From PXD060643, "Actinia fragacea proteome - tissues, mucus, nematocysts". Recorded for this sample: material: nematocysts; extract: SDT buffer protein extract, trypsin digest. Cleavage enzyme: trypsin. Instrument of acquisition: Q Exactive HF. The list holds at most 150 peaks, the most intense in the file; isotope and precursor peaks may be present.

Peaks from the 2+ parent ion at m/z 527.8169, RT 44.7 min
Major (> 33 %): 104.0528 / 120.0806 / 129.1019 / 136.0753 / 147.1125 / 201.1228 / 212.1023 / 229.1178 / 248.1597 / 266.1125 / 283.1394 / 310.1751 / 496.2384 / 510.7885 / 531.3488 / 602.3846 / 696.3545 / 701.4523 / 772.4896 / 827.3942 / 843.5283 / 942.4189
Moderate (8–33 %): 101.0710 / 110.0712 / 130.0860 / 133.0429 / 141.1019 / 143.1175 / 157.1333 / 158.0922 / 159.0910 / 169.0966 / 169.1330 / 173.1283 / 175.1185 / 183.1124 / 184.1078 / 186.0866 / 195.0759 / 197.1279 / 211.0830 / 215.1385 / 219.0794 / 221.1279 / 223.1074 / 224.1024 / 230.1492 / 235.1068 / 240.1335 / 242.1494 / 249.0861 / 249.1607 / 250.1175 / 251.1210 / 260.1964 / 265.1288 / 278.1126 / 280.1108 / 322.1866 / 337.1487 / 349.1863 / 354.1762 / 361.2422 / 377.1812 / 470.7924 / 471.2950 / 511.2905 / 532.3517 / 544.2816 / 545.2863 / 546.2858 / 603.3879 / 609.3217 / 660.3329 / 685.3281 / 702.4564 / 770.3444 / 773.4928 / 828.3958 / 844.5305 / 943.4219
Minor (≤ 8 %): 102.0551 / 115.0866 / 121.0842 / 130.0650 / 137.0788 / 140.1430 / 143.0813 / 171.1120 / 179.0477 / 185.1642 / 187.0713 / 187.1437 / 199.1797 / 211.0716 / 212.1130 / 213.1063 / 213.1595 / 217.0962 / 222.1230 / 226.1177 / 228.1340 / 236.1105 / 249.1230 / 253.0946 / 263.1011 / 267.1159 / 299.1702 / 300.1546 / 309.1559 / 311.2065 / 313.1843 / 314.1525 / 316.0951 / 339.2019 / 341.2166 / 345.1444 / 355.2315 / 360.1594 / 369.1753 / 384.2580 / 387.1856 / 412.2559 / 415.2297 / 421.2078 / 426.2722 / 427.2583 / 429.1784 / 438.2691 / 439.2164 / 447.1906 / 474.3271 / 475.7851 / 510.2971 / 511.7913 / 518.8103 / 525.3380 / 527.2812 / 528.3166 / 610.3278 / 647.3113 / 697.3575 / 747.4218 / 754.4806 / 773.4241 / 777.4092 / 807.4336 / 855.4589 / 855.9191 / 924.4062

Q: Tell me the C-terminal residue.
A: K = lysine.

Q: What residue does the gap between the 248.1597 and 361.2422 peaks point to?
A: Peak-to-peak difference 113.0825; matches leucine or isoleucine (L/I), residue mass 113.0841.

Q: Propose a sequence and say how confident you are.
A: {"NPAAVAGLLTK": 0.99}

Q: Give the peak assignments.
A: y1-H2O at 129.1019; y1-NH3 at 130.0860; y1 at 147.1125; a2 at 184.1078; b2-NH3 at 195.0759; b2 at 212.1023; b2 isotope at 213.1063; int(VAG) at 228.1340; y2-H2O at 230.1492; int(PAA) at 240.1335; int(AAV) at 242.1494; y2 at 248.1597; y2 isotope at 249.1607; b3-H2O at 265.1288; b3-NH3 at 266.1125; b3-NH3 isotope at 267.1159; b3 at 283.1394; int(AVAG) at 299.1702; int(AAVA) at 313.1843; b4-NH3 at 337.1487; int(PAAV) at 339.2019; int(VAGL) at 341.2166; b4 at 354.1762; int(AGLL) at 355.2315; y3 at 361.2422; y10++ at 470.7924; y10++ isotope at 471.2950; y4 at 474.3271; precursor-H2O++ at 518.8103; y5 at 531.3488; y5 isotope at 532.3517; y6 at 602.3846; y6 isotope at 603.3879; y7 at 701.4523; y7 isotope at 702.4564; y8-H2O at 754.4806; y8 at 772.4896; y8 isotope at 773.4928; y9 at 843.5283; y9 isotope at 844.5305

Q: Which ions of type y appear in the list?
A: y1, y2, y3, y4, y5, y6, y7, y8, y9 and y10.